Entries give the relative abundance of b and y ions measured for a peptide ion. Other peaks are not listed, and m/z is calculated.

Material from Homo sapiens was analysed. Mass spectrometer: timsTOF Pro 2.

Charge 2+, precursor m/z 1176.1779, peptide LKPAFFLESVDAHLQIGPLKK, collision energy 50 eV
275.21	848	y2
542.37	397	y5
655.45	150	y6
1104.69	520	y10
1247.67	164	b11
1405.82	150	y13
1534.86	999	y14

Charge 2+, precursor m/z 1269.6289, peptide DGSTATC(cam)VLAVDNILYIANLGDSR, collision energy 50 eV
262.15	959	y2
377.18	368	y3
434.20	855	y4
533.22	723	b6
547.28	131	y5
661.33	946	y6
732.36	683	y7
792.32	473	b8
845.45	762	y8
905.40	999	b9
976.44	486	b10
1008.51	276	y9
1075.51	342	b11
1121.59	789	y10
1190.54	289	b12
1234.68	302	y11
1304.58	276	b13
1348.72	171	y12
1417.66	670	b14
1463.75	539	y13
1530.75	145	b15
1562.82	500	y14
1633.85	434	y15

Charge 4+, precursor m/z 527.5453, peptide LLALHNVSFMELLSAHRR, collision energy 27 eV
313.68	774	y5 2+
424.75	500	b8 2+
426.76	255	y7 2+
468.28	235	y3
491.28	627	y8 2+
548.36	441	b5
556.80	235	y9 2+
626.35	98	y5
628.33	539	b11 2+
630.34	372	y10 2+
662.40	264	b6
673.85	401	y11 2+
684.87	127	b12 2+
723.39	392	y12 2+
761.47	450	b7
780.41	490	y13 2+
848.94	813	y14 2+
905.48	999	y15 2+

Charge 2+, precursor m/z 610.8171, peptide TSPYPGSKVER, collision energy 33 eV
286.14	90	b3
403.23	344	y3
449.20	410	b4
531.32	311	y4
675.38	360	y6
772.43	999	y7
935.49	442	y8
1032.55	221	y9

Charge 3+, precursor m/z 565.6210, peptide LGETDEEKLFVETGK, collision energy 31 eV
300.16	999	b3
305.18	215	y3
434.22	784	y4
533.29	103	y5
590.32	243	y10 2+
645.27	430	b6
647.83	187	y11 2+
680.36	327	y6
698.35	280	y12 2+
762.88	243	y13 2+
791.39	747	y14 2+
793.45	233	y7
902.41	392	b8
921.54	775	y8
1179.63	103	y10
1294.65	187	y11

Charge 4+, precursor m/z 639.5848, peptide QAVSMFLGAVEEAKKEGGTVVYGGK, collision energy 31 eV
261.16	389	y3
424.22	925	y4
523.29	518	y5
547.80	185	y11 2+
611.84	814	y12 2+
622.36	462	y6
647.36	999	y13 2+
664.31	943	b6
711.88	185	y14 2+
776.40	629	y15 2+
777.40	888	b7
780.43	703	y8
837.45	185	y9
888.45	185	b17 2+
889.97	943	y18 2+
966.49	389	y10
967.49	204	b19 2+
1004.52	481	b10
1020.04	980	y20 2+
1094.58	370	y11

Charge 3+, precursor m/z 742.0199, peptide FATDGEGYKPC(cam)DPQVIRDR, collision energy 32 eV
219.11	136	b2
393.73	385	y6 2+
435.19	40	b4
442.26	999	y7 2+
499.77	413	y8 2+
621.25	108	b6
628.31	213	y10 2+
658.40	40	y5
692.36	277	y11 2+
773.89	173	y12 2+
802.40	253	y13 2+
866.93	337	y14 2+
883.51	100	y7
895.44	88	y15 2+
952.95	160	y16 2+
969.43	136	b9
1003.47	217	y17 2+
1025.47	185	b18 2+
1341.54	249	b12

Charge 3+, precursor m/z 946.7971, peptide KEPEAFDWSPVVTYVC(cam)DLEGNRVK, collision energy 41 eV
408.24	882	y7 2+
409.19	166	b7 2+
484.24	716	b4
516.33	516	y4
545.77	932	y9 2+
555.28	849	b5
573.35	516	y5
594.27	416	b10 2+
702.35	699	b6
702.39	999	y6
727.36	250	y12 2+
815.47	216	y7
817.37	166	b7
918.47	716	y16 2+
930.50	566	y8
1012.46	216	b17 2+
1069.02	633	y18 2+
1090.48	649	b9
1090.53	899	y9
1142.56	633	y19 2+
1162.03	716	b20 2+
1189.60	166	y10
1286.61	166	b11
1291.12	849	y22 2+
1352.66	200	y11
1355.64	250	y23 2+
1453.71	166	y12
1552.78	400	y13

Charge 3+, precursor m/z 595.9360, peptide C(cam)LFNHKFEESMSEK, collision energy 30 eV
276.16	444	y2
363.19	848	y3
400.70	262	b6 2+
421.19	545	b3
494.23	313	y4
535.23	686	b4
557.76	383	y9 2+
581.26	797	y5
626.29	999	y10 2+
683.31	656	y11 2+
710.30	363	y6
756.84	676	y12 2+
839.35	686	y7
986.41	494	y8
1114.51	111	y9

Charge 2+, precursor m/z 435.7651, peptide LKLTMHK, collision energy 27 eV
284.17	370	y2
415.21	999	y3
516.26	684	y4
629.34	906	y5
757.44	611	y6